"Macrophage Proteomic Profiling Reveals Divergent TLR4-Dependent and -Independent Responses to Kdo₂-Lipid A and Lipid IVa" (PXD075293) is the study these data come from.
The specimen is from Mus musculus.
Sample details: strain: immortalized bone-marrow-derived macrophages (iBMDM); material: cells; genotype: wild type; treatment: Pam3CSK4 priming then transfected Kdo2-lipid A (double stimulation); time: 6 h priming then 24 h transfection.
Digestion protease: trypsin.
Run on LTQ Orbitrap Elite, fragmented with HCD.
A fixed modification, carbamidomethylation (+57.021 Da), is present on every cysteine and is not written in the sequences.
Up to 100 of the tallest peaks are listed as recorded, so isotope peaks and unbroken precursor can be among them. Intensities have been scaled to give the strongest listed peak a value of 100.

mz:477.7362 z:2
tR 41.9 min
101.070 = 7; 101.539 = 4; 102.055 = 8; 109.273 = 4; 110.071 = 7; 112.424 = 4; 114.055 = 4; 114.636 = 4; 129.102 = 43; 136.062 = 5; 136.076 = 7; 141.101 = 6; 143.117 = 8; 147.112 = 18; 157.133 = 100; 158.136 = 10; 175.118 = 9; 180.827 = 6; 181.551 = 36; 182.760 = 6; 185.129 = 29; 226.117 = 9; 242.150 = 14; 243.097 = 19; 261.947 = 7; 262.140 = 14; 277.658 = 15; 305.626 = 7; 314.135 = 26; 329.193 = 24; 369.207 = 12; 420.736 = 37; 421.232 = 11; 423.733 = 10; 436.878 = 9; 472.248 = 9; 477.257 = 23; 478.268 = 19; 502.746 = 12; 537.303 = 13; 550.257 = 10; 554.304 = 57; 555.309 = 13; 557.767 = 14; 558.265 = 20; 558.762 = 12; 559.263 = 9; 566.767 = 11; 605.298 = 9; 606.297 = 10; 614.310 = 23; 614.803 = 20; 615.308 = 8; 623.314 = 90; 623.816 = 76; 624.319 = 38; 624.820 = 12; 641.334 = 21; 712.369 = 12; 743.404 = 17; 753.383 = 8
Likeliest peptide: [Acetyl]-AEASPQPGR
How sure: 99%
PTMs: acetylation on the N-terminus; Calculated monoisotopic mass: 953.4567 Da; Protein: E3 ubiquitin-protein ligase RNF126 (Rnf126, Q91YL2); Protein positions: 2-10; Species: Mus musculus
Fragment annotation: 101.070 -> Imm-Q, 102.055 -> Imm-E, 114.055 -> b1, 175.118 -> y1, 243.097 -> b2, 277.658 -> y5^2, 314.135 -> b3, 329.193 -> y3, 554.304 -> y5, 555.309 -> y5 M+1, 641.334 -> y6, 712.369 -> y7